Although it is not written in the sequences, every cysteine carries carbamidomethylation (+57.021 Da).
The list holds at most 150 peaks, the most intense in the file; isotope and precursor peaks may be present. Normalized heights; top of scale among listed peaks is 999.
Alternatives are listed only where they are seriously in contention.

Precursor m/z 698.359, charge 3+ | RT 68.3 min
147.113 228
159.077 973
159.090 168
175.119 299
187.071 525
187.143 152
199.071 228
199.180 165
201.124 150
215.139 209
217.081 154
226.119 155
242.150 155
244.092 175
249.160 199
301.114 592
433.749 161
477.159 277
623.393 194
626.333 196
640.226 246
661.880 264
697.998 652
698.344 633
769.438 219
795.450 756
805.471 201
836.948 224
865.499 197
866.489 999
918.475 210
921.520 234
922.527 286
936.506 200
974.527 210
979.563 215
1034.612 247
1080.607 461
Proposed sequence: ESYDYLK[GG]TLAGDVHIVR
Match probability: 0.99
Runners-up: none
Backbone bonds with an ion: 8 of 16; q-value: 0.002; Source protein: Vacuolar protein sorting-associated protein 29 (Vps29, Q9QZ88); Protein positions: 44-60; Precursor neutral mass: 2092.055 Da; Order not fixed by the main ion series: E1-S2, Y3-L6, G11-D12, V13-V16
Peak identities: y8 at 866.489; y7 at 795.450; y10 at 1080.607; y1 at 175.119; b4-H2O at 477.159; y11(2+) at 661.880; b5-H2O at 640.226; b2-H2O at 199.071; y9 at 979.563; int. TL at 215.139; y15(3+) at 626.333; y5 at 623.393; int. AGD at 244.092; y8(2+) at 433.749; int. LAG at 242.150; b2 at 217.081; int. TL-CO at 187.143

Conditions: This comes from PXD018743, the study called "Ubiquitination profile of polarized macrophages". The material is from Mus musculus. Sample conditions: material: macrophages; treatment: lipopolysaccharide; extract: K-ε-GG ubiquitin remnant peptide enrichment. Cleavage enzyme: trypsin. The mass spectrometer used was Q Exactive, with HCD as the fragmentation method.